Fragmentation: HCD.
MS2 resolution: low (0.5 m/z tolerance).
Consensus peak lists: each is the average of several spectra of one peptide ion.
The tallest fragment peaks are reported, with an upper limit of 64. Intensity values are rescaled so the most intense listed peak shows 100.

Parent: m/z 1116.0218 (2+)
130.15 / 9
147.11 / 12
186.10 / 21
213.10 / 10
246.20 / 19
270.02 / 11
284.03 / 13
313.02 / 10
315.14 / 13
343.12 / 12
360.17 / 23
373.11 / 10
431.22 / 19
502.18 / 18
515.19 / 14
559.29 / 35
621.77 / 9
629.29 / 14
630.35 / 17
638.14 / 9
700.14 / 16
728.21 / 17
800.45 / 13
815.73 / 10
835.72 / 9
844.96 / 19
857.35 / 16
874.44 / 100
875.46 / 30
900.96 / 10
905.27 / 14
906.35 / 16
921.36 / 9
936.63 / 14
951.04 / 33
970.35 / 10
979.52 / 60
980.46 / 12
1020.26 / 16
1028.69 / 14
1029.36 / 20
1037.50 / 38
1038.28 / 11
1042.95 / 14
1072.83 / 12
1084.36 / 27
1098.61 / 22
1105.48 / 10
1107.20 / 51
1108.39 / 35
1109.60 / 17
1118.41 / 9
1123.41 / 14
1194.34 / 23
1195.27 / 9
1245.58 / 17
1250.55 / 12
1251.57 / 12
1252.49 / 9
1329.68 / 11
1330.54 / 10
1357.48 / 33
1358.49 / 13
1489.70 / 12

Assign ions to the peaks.
- 147.11: y1
- 246.20: y2
- 360.17: y3
- 431.22: y4
- 502.18: y5
- 559.29: y6
- 630.35: y7
- 874.44: y9
- 1037.50: y10
- 1245.58: y12
- 1489.70: y14
- 844.96: y16^2
- 951.04: y18^2
- 979.52: y19^2
- 1123.41: b11
- 1194.34: b12
- 1357.48: b13
- 900.96: b18^2
- 1042.95: b21^2
- 343.12: y3-17
- 313.02: b4-18
- 1105.48: b11-18
- 515.19: a6
- 1107.20: p-18^2
- 875.46: y9 M+1
- 1195.27: b12 M+1
- 1358.49: b13 M+1

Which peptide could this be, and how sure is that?
SSVGPDAQEDHAYPFAGAANVK
Probability: 0.99

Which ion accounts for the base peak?
What appears at m/z 874.44 is y9, namely the last 9 residues (PFAGAANVK), charge 1+.

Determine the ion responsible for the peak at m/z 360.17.
At m/z 360.17: y3, corresponding to the last 3 residues (NVK), charge 1+.